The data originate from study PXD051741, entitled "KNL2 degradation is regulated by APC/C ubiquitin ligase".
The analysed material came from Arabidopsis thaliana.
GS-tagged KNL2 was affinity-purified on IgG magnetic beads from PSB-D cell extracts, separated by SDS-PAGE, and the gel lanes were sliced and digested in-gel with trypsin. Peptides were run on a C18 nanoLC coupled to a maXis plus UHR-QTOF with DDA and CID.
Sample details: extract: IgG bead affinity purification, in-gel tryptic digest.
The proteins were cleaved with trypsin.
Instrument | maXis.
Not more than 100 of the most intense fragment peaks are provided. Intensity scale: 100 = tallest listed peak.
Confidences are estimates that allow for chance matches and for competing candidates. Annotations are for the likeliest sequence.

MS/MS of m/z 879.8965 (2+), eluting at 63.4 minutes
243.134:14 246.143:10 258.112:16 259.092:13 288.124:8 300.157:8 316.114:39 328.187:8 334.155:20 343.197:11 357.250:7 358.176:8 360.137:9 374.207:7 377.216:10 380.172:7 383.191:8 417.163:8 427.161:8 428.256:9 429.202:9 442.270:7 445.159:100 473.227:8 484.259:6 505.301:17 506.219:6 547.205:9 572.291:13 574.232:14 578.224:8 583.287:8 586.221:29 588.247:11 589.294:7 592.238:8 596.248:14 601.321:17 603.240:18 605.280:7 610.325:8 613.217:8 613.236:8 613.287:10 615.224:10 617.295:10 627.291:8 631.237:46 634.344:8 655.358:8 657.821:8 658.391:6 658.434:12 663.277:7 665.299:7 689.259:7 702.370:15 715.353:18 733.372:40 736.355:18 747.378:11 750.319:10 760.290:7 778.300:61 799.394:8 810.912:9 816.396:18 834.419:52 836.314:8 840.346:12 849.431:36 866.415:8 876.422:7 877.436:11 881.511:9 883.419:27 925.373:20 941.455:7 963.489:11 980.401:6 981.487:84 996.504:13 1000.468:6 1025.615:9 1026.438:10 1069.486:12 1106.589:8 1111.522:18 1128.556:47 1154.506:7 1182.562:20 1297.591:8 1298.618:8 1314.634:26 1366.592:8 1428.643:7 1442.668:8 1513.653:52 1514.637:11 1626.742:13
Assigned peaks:
246.143 y2 +LN
605.280 y5 +TEE
733.372 y6 +K
834.419 y7 +T
981.487 y8 +F
1128.556 y9 +F
1314.634 y10 +W
657.821 y10++
316.114 b3 +DAE
445.159 b4 +E
631.237 b5 +W
778.300 b6 +F
925.373 b7 +F
1154.506 b9 +TK
1513.653 b12 +TEE
1626.742 b13 +L
588.247 y5-NH3
715.353 y6-H2O
963.489 y8-H2O
1111.522 y9-NH3
613.217 b5-H2O
760.290 b6-H2O
1366.592 b11-H2O
417.163 a4
603.240 a5
243.134 int EL
259.092 int EE
334.155 int WF
360.137 int TEE
377.216 int FTK
473.227 int TEEL
592.238 int EEWF
Best candidate: DAEEWFFTKTEELN, probability 99%
Formula: C80H111N17O28; Bond coverage: 9 of 13; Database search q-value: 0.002; Protein: Keratin, type I cytoskeletal 14 (KRT14, P02533); Residues: 301-314; Protein's organism: Homo sapiens; Observed mass: 1757.778 Da; Cleavage: one end was not made by the enzyme; Order not fixed by the main ion series: D1-E3, T10-E12